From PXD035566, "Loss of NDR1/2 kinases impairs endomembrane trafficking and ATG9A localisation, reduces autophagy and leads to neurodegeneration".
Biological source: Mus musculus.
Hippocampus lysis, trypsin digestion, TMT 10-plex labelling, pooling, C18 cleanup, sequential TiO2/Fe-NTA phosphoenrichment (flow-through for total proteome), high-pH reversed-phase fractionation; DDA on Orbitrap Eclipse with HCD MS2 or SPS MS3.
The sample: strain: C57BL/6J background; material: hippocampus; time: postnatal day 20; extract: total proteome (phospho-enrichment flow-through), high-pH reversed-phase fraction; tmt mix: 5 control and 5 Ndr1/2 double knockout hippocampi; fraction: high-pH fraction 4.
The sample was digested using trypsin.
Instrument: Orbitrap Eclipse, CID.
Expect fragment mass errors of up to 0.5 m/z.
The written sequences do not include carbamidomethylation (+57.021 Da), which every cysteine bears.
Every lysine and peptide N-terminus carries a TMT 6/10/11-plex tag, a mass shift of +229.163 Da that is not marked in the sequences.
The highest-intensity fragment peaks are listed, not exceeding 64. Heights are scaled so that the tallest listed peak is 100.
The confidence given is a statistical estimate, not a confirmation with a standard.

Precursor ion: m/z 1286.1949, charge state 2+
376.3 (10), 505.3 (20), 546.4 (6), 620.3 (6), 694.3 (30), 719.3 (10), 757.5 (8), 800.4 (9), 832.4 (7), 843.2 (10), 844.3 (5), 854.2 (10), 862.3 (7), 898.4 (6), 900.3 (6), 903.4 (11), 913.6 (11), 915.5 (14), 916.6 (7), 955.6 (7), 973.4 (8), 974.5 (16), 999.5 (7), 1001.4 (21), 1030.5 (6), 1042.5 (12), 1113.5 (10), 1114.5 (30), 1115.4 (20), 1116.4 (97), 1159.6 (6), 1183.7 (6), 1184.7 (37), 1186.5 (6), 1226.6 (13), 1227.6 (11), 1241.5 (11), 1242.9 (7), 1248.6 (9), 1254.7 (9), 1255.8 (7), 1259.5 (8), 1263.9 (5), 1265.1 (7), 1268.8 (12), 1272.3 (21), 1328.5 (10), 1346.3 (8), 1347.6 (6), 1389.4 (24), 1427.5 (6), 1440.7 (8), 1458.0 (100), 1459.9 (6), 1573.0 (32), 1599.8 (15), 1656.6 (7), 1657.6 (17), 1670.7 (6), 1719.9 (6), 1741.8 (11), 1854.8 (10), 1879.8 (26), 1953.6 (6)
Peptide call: GEGLQEGVDWLQDQIQAVK
Assignment confidence: 90%
Mods: only the fixed ones
Error: +0.2 ppm
Bonds covered: 8 of 18
Source protein: ADP-ribosylation factor-like protein 6 (Arl6, O88848)
Protein positions: 167-185
Protein's organism: Mus musculus
Precursor neutral mass: 2570.375 Da
Residues whose order the peaks leave open: G1-E6, W10-Q12, Q14-Q16, A17-V18
Ion assignments: 1458.0 = y10; 1573.0 = y11; 1114.5 = b9; 1879.8 = b15-H2O; 1115.4 = b9 13C; 915.5 = y6; 376.3 = y1; 843.2 = b6; 1254.7 = y9-NH3; 1440.7 = y10-NH3; 916.6 = y6 13C; 1656.6 = b13; 999.5 = b8; 1255.8 = y9-NH3 13C; 546.4 = y3; 900.3 = b7; 898.4 = y6-NH3; 1030.5 = y7; 844.3 = b6 13C